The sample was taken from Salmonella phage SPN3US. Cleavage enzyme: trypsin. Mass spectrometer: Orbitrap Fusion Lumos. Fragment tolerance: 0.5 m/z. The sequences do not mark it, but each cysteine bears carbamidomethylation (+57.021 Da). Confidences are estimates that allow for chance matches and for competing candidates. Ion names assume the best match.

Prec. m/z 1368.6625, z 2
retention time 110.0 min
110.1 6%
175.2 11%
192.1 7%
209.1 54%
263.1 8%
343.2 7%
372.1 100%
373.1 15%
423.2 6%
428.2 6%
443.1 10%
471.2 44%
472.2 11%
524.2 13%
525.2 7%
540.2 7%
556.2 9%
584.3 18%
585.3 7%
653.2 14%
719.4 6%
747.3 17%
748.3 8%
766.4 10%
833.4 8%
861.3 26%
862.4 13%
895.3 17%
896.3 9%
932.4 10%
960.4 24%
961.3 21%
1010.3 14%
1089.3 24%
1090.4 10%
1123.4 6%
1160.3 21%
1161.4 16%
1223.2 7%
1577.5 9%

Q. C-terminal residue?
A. It is arginine (R).

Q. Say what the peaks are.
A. y1+ 175.2; y3+ 423.2; y4+ 524.2; y5+ 653.2; y6+ 766.4; y7+ 895.3; y8+ 1010.3; y9+ 1123.4; b2+ 209.1; b3+ 372.1; b4+ 471.2; b5+ 584.3; b6+ 747.3; b7+ 861.3; b8+ 960.4; b9+ 1089.3; b10+ 1160.3; b2-NH3+ 192.1; a4+ 443.1; a5+ 556.2; a6+ 719.4; a7+ 833.4; a8+ 932.4; imm(H) 110.1; b3+ isotope 373.1; b4+ isotope 472.2; b5+ isotope 585.3; b7+ isotope 862.4; y7+ isotope 896.3; b9+ isotope 1090.4; b10+ isotope 1161.4

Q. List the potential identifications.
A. AHYVLM(diox)NVEAPQEVIDELETTFR
Estimated probability: 0.90

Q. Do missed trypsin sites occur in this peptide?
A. None were missed.

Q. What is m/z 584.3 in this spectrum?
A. The ion b5+ accounts for m/z 584.3: the first 5 residues (AHYVL), charge 1+.